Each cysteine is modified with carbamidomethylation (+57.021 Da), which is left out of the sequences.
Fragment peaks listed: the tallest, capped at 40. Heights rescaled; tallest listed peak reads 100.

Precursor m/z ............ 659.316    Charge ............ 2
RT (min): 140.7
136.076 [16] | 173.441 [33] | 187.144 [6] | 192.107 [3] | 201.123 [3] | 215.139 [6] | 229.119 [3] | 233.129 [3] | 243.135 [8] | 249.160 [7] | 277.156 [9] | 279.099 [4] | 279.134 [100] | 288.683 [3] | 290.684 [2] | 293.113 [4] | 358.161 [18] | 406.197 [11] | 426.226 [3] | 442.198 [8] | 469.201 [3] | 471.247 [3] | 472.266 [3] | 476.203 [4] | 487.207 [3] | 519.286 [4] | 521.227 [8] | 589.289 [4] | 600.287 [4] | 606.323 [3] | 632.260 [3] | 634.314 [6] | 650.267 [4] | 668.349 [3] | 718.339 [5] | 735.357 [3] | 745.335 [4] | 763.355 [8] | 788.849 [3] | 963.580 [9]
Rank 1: LEDLEYLYPY, 99%
Mods: none
Calculated mass: 1316.6176 Da
Share of listed intensity explained: 70%
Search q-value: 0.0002
Protein: Fibronectin type III domain-containing protein 8 (Fndc8, Q9D2H8)
Position in protein: 312-321
Observed mass: 1316.617 Da
Stretches of unproven order: L1-E2, P9-Y10
Ion assignments:
m/z 279.13: y2
m/z 442.20: y3
m/z 718.34: y5
m/z 243.14: b2
m/z 358.16: b3
m/z 471.25: b4
m/z 600.29: b5
m/z 763.36: b6
m/z 745.34: b6-H2O
m/z 215.14: a2
m/z 735.36: a6
m/z 201.12: internal DL-CO
m/z 229.12: internal DL
m/z 249.16: internal YL-CO
m/z 277.16: internal YL
m/z 293.11: internal EY
m/z 406.20: internal LEY
m/z 487.21: internal EDLE
m/z 519.29: internal LEYL
m/z 521.23: internal DLEY
m/z 136.08: immonium Y

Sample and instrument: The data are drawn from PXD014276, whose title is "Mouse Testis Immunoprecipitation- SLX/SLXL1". Sample source (organism): Mus musculus. Sample details: material: testis lysate; treatment: SLX/SLXL1 antibody immunoprecipitation. The protease used was trypsin. The peptide ions were fragmented by HCD.